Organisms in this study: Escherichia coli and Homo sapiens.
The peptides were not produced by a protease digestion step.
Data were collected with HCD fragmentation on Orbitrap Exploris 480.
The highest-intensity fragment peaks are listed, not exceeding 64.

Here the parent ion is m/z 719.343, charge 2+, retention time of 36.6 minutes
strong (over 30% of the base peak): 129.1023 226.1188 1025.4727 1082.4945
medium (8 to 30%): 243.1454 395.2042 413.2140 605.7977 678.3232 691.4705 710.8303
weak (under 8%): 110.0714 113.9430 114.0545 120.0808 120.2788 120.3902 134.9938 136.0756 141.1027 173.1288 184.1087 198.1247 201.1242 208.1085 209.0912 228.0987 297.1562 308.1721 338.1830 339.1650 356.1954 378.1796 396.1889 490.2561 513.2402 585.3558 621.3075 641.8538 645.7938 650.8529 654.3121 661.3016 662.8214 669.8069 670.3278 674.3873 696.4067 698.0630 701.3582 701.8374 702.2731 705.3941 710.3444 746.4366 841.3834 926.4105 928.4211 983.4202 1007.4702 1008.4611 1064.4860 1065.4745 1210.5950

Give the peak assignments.
b1 at 114.0545; imm Y at 136.0756; b2 at 228.0987; internal NK at 243.1454; b3-H2O at 338.1830; b3-NH3 at 339.1650; b3 at 356.1954; b4-H2O at 395.2042; b4-NH3 at 396.1889; b4 at 413.2140; y4 at 490.2561; y9(2+) at 513.2402; y11(2+) at 605.7977; y5 at 621.3075; y12-NH3(2+) at 654.3121; y6-NH3 at 661.3016; y12(2+) at 662.8214; y6 at 678.3232; parent-H2O(2+) at 710.3444; parent-NH3(2+) at 710.8303; y7 at 841.3834; y8 at 928.4211; y9-H2O at 1007.4702; y9 at 1025.4727; y10-H2O at 1064.4860; y10-NH3 at 1065.4745; y10 at 1082.4945; y11 at 1210.5950

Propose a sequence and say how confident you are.
1. [Acetyl]-ANKGPSYGMSREV, confident

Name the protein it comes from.
Transgelin (TAGLN, Q01995, Homo sapiens), residues 2 to 14.

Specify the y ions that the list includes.
y4, y5, y6, y7, y8, y9, y10, y11 and y12.

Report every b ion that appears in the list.
b1, b2, b3 and b4.